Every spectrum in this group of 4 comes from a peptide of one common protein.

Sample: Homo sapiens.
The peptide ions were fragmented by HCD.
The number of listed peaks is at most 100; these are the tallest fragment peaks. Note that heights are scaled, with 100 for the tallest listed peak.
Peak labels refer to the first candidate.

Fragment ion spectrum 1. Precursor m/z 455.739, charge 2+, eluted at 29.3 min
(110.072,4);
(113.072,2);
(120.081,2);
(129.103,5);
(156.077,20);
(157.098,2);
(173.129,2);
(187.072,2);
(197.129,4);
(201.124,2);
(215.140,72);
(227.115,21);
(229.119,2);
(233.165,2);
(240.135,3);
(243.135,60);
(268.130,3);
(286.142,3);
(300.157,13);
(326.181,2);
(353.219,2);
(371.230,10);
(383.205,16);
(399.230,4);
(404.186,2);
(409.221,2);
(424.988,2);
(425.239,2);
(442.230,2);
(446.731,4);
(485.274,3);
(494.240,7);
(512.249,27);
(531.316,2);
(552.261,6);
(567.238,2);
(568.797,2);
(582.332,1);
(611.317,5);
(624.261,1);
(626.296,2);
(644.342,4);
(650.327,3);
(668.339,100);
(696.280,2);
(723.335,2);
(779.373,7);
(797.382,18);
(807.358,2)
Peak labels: y1 at 156.08, y2 at 227.12, y3 at 326.18, y4 at 383.21, y5 at 512.25, y6 at 611.32, y7 at 668.34, y8 at 797.38, b2 at 243.14, b3 at 300.16, y5-H2O at 494.24, y7-H2O at 650.33, y8-H2O at 779.37, a2 at 215.14, p-H2O++ at 446.73, int(GV-CO) at 129.10, int(GV) at 157.10, int(EG) at 187.07, int(VE-CO) at 201.12, int(VE) at 229.12, int(EGV-H2O) at 268.13, int(EGV) at 286.14, H immonium at 110.07
Candidates:
#1 LEGVEGVAH | 0.99

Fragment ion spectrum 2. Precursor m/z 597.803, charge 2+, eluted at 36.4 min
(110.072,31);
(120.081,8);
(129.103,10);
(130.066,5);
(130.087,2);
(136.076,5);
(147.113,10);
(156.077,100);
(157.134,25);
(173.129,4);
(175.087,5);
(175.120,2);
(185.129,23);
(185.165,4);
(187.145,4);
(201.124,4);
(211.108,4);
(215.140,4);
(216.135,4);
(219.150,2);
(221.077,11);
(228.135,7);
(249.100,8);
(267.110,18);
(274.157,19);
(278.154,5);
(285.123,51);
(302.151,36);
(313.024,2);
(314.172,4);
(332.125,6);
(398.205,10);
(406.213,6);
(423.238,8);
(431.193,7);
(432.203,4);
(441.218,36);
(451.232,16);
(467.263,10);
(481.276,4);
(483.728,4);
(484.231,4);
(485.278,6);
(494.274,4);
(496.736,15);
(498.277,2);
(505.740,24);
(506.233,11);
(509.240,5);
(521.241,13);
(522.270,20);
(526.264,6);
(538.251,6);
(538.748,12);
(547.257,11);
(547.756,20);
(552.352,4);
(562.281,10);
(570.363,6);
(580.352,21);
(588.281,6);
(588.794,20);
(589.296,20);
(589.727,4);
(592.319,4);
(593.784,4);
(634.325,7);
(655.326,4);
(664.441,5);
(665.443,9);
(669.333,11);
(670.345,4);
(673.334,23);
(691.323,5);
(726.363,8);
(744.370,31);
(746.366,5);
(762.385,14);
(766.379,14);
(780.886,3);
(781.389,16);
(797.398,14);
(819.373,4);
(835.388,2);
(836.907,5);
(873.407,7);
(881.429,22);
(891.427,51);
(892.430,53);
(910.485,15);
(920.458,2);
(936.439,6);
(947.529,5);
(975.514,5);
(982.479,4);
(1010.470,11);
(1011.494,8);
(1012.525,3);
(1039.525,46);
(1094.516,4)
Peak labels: y1 at 156.08, y2 at 285.12, y3 at 398.21, y4 at 526.26, y5 at 673.33, y6 at 744.37, y7 at 881.43, y7++ at 441.22, y8 at 1010.47, y8++ at 505.74, y9++ at 562.28, b2 at 185.13, b3 at 314.17, b4 at 451.23, b5 at 522.27, b6 at 669.33, b7 at 797.40, b8 at 910.49, b9 at 1039.53, y2-H2O at 267.11, y4-NH3 at 509.24, y5-H2O at 655.33, y6-H2O at 726.36, y8-H2O++ at 496.74, a2 at 157.13, a4 at 423.24, a5 at 494.27, p-H2O++ at 588.79, int(HAFQ) at 484.23, H immonium at 110.07, F immonium at 120.08, p-H2O++ isotope at 589.30
Candidates:
#1 ALEHAFQLEH | 0.99

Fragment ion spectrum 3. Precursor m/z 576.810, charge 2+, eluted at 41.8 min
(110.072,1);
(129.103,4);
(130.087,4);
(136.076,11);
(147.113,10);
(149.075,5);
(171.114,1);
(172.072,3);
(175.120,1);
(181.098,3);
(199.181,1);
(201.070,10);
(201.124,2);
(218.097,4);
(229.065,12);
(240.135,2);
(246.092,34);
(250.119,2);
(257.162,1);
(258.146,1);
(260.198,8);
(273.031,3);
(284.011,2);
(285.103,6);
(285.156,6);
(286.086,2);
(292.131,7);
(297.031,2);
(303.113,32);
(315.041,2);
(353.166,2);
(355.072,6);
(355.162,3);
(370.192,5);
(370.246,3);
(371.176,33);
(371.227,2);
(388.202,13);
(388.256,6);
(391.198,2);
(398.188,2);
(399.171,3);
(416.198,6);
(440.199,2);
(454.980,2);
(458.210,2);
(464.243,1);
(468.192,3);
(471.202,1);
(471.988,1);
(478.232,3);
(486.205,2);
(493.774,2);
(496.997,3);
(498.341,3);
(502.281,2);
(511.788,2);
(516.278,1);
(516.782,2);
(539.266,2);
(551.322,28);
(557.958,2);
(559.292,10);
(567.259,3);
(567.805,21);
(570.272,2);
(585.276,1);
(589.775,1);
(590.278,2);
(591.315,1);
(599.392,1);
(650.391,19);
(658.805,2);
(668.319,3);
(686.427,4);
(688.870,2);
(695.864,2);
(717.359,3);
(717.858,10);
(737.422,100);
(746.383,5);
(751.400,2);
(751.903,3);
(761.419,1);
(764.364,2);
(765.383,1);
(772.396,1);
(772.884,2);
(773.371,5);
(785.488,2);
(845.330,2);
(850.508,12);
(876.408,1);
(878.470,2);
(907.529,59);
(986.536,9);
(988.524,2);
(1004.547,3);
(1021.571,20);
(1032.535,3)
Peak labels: y1 at 147.11, y2 at 260.20, y3 at 388.26, y4 at 551.32, y5 at 650.39, y6 at 737.42, y7 at 850.51, y8 at 907.53, y9 at 1021.57, b2 at 246.09, b3 at 303.11, b4 at 416.20, y1-H2O at 129.10, y1-NH3 at 130.09, y3-H2O at 370.25, y3-NH3 at 371.23, y9-NH3 at 1004.55, y9-H2O++ at 502.28, b2-NH3 at 229.07, b3-H2O at 285.10, b3-NH3 at 286.09, b4-H2O at 398.19, b4-NH3 at 399.17, b5-NH3 at 486.21, b6-NH3 at 585.28, a2 at 218.10, a4 at 388.20, p-H2O++ at 567.81, int(GL) at 171.11, int(NG) at 172.07, int(LS) at 201.12, int(GLS-H2O) at 240.14, int(GLS) at 258.15, int(NGL) at 285.16, int(YQ) at 292.13, int(VYQ) at 391.20, int(SVYQ) at 478.23, Y immonium at 136.08
Candidates:
#1 MNGLSVYQIK | 0.99

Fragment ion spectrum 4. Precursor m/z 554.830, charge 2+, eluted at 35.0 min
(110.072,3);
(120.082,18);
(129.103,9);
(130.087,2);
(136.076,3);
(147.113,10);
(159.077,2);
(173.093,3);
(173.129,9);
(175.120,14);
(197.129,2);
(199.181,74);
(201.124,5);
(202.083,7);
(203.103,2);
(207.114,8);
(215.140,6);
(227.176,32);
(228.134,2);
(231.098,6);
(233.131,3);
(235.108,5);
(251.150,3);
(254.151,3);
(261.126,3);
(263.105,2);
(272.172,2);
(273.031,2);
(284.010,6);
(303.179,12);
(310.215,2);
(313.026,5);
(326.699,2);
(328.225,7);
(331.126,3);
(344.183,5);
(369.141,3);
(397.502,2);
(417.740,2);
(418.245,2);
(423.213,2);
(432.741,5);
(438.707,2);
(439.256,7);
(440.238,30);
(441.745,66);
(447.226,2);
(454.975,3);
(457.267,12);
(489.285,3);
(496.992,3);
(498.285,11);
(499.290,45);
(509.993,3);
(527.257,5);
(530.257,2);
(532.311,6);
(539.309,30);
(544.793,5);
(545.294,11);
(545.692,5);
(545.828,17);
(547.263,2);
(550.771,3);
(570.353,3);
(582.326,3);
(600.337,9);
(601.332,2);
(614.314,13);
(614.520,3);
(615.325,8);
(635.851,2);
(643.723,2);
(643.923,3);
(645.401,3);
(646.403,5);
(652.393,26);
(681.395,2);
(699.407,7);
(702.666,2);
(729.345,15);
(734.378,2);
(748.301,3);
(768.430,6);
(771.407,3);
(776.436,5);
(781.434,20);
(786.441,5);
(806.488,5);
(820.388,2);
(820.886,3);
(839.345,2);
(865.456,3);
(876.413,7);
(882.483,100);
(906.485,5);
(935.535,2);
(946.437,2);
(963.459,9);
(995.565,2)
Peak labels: y1 at 175.12, y2 at 303.18, y3 at 440.24, y4 at 539.31, y5 at 652.39, y5++ at 326.70, y6 at 781.43, y7 at 882.48, y7++ at 441.75, y8 at 995.57, y8++ at 498.29, b2 at 227.18, b3 at 328.23, b4 at 457.27, b5 at 570.35, y3-NH3 at 423.21, y7-NH3 at 865.46, y7-H2O++ at 432.74, y8-H2O++ at 489.29, b3-H2O at 310.22, b4-H2O at 439.26, a2 at 199.18, p-H2O++ at 545.83, int(IT-H2O) at 197.13, int(TE-CO) at 203.10, int(IT) at 215.14, int(TE) at 231.10, int(ITE) at 344.18, H immonium at 110.07
Candidates:
#1 LITELVHQR | 0.99

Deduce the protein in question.
Cytoplasmic dynein 1 heavy chain 1 (DYNC1H1, Q14204).